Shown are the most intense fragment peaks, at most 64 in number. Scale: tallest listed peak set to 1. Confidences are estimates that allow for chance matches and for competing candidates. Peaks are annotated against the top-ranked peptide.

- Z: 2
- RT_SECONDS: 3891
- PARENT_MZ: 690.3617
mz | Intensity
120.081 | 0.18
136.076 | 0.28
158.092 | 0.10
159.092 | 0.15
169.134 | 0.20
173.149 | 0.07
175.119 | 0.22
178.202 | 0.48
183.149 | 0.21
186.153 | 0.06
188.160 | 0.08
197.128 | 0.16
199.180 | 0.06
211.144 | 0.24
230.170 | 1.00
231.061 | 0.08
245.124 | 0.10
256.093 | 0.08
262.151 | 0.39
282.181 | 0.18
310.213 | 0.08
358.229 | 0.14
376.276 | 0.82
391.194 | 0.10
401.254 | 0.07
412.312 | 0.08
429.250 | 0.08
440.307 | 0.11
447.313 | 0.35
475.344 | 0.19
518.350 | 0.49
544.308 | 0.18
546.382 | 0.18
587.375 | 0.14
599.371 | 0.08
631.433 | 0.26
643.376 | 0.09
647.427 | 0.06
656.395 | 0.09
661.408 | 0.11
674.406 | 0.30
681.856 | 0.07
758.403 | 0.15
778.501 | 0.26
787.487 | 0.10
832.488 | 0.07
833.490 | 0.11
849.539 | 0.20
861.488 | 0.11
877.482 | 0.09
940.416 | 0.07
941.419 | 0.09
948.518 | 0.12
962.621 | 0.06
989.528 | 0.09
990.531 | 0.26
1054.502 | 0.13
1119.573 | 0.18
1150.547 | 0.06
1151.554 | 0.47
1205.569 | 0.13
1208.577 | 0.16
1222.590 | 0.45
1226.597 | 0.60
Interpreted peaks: 175.119 -> y1, 262.151 -> y2, 391.194 -> y3, 940.416 -> y7, 440.307 -> b2, 587.375 -> b3, 674.406 -> b4, 989.528 -> b6, 158.092 -> y1-NH3, 245.124 -> y2-NH3, 656.395 -> b4-H2O, 412.312 -> a2, 120.081 -> imm. F, 159.092 -> imm. W, 230.170 -> cleaved tag, 941.419 -> y7 iso1
Possible sequences:
* [+229.1629]-PLFSWEESR [confident]
Elemental formula: C61[13C]4H95N14[15N]O18; Error: +0.3 ppm; Share of listed intensity explained: 26%; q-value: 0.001; Protein match: 3 beta-hydroxysteroid dehydrogenase type 7 (Hsd3b7, Q9EQC1); Position in protein: 346-354; Taxon: Mus musculus; Neutral mass: 1378.709 Da

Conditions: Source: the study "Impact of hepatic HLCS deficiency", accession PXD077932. The sample was sourced from Mus musculus. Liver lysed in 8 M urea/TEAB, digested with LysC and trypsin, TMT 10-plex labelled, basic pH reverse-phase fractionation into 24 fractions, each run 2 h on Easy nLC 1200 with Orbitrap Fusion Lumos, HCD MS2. The sample: run type: fraction series; material: liver; genotype: Hlcs floxed; time: 24 h fasted; tmt mix: eGFP-injected control and iCre-injected Hlcs liver knockout; fraction: 9. The protein sample was treated with trypsin for digestion. Instrument: Orbitrap Fusion Lumos; fragmentation: HCD.